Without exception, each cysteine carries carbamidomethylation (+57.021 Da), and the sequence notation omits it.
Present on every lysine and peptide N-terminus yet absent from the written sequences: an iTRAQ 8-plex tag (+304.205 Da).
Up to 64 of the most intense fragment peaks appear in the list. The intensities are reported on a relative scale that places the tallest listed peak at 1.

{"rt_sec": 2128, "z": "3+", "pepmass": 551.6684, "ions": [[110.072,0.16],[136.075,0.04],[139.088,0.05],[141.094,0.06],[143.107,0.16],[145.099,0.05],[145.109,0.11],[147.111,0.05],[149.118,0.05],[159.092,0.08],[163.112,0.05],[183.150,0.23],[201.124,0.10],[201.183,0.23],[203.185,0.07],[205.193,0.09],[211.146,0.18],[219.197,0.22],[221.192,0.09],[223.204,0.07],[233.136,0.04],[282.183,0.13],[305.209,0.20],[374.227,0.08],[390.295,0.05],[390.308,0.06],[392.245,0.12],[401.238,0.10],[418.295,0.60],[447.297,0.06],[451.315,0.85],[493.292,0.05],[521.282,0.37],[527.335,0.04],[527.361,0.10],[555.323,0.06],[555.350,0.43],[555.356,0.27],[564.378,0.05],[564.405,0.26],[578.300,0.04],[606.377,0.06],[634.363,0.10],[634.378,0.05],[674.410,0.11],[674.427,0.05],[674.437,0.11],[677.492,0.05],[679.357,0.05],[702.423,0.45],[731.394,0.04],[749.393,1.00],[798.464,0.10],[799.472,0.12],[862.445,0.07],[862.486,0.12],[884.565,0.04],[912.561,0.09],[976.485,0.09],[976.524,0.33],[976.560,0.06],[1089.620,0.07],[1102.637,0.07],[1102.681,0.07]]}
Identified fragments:
- y1 +K, 451.32
- y2 +I, 564.41
- y3 +L, 677.49
- b1 +S, 392.25
- b2 +E, 521.28
- b3 +I, 634.38
- b4 +D, 749.39
- b5 +L, 862.49
- b6 +N, 976.52
- b7 +L, 1089.62
- b4-H2O, 731.39
- a2, 493.29
- a3, 606.38
Candidate: SEIDLNLIK (99%)
PTMs: only the fixed ones; Calculated monoisotopic mass: 1651.9970 Da; Mass error: -8.2 ppm; Bonds covered: 8 of 8; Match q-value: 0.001; Source protein: Annexin (LOC101087010, A0ABI7WPZ0); Observed mass: 1651.983 Da; Order not shown by the fragments: none

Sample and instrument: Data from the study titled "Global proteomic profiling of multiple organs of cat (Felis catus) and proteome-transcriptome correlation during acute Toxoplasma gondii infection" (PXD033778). The analysed material came from Felis catus. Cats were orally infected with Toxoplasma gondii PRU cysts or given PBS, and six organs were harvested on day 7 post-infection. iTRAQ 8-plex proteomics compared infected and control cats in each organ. Sample details: time: 7 days post-infection. Protein digestion was performed with trypsin. Acquisition instrument: TripleTOF 5600.